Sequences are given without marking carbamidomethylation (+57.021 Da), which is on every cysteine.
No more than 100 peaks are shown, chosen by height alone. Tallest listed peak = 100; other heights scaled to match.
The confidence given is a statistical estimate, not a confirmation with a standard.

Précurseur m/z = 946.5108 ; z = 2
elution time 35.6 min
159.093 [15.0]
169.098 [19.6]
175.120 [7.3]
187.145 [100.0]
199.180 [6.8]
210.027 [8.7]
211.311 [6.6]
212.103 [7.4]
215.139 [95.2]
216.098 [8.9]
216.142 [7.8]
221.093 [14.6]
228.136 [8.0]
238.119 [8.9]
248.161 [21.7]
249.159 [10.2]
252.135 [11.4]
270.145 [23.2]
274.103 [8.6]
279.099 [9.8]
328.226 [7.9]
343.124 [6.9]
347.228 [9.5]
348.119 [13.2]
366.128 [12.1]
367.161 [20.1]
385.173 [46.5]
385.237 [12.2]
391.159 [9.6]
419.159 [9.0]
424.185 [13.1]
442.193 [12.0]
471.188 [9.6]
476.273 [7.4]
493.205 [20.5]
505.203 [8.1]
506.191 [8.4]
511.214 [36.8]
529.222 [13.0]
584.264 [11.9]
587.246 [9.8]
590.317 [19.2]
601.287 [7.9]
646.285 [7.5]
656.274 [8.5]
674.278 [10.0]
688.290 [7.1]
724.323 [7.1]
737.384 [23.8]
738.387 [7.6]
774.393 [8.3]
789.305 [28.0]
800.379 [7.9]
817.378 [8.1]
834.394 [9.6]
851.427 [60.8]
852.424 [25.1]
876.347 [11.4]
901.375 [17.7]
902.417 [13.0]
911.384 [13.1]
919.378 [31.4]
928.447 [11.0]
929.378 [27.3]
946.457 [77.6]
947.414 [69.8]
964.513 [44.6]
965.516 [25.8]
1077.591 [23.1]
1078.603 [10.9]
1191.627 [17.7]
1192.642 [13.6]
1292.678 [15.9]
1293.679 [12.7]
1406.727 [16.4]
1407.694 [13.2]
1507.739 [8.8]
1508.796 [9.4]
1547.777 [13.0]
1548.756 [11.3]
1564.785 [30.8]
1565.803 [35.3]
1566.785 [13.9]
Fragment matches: a2 at 187.15, b2 at 215.14, TN internal at 216.10, b2 13C at 216.14, NL internal at 228.14, y2 at 248.16, b3 at 328.23, y3 at 347.23, b4 at 385.24, FNE internal at 391.16, y4 at 476.27, NFNE internal at 505.20, y5 at 590.32, y6 at 737.38, y6 13C at 738.39, y14-NH3^2 at 774.39, y7-NH3 at 834.39, y7 at 851.43, y7 13C at 852.42, y8 at 964.51, y8 13C at 965.52, y9 at 1077.59, y9 13C at 1078.60, y10 at 1191.63, y11 at 1292.68, y11 13C at 1293.68, y12 at 1406.73, y14-NH3 at 1547.78, y14 at 1564.79
Top candidate: TLIGTNTNLINFNEVTK, 0.99
Elemental formula: C83H138N22O28 | Precursor error: +1.0 ppm | Intensity explained: 43% | Backbone bonds with an ion: 14 of 16 | Measured neutral mass: 1891.007 Da | Order taken from the database: T1-L2, T16-K17

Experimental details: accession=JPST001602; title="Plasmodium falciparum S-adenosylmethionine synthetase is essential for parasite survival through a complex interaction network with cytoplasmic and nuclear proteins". The enzyme used for digestion was trypsin. Which fragmentation method? HCD.